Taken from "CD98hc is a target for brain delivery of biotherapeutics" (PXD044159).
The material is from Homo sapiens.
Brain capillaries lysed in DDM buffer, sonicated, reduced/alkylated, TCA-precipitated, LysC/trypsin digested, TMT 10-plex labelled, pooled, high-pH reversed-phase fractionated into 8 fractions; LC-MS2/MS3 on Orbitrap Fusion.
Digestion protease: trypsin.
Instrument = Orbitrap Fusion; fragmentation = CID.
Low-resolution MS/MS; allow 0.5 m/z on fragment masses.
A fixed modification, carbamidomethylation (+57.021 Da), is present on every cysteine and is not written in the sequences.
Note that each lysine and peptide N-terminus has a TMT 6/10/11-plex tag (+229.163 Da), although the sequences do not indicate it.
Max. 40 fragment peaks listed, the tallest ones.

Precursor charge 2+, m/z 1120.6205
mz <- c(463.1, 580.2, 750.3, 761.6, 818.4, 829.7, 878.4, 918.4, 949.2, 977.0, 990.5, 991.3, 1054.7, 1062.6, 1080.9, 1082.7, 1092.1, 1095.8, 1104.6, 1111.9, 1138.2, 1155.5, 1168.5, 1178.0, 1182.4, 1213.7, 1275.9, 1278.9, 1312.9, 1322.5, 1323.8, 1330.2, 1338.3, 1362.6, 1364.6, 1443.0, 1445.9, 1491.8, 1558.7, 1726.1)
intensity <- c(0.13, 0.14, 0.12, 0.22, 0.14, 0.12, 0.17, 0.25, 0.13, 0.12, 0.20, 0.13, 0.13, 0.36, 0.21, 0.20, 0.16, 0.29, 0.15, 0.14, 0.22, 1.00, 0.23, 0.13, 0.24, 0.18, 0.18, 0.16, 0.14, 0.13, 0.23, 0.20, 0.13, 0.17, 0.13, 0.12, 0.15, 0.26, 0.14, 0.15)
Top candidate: no peptide assigned